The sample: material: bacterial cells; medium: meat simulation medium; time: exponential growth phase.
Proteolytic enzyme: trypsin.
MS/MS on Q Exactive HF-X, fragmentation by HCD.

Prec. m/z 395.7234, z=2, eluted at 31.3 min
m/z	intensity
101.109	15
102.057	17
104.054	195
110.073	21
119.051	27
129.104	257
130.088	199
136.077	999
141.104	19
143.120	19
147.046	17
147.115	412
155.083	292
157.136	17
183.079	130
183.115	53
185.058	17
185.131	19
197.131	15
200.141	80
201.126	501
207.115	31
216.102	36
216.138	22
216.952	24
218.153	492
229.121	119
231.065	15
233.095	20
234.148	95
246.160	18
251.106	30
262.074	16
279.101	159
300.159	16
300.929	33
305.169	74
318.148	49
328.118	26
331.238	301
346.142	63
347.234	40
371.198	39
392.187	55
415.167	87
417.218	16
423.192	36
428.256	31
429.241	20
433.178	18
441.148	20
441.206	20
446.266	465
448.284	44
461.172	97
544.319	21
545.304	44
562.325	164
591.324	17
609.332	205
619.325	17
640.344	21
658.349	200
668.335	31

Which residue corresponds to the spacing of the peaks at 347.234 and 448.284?
The residue mass of threonine (T) is 101.048, which matches the gap of 101.050.

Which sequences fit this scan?
1. DLNTLSK (confidence 98%)

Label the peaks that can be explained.
101.11 (immonium K); 129.10 (y1-18); 130.09 (y1-17); 147.12 (y1); 201.13 (a2); 216.14 (y2-18); 229.12 (b2); 234.15 (y2); 347.23 (y3); 448.28 (y4); 544.32 (y5-18); 545.30 (y5-17); 562.33 (y5)

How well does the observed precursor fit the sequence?
Error in ppm: +11.4 (calculated m/z 395.7189).

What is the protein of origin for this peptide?
ABC transporter ATP-binding protein (KII88_06090, A0AB35FZE8, Leuconostoc gelidum), residues 70 to 76 (other genes whose proteins hold it: 1).

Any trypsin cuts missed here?
There are none.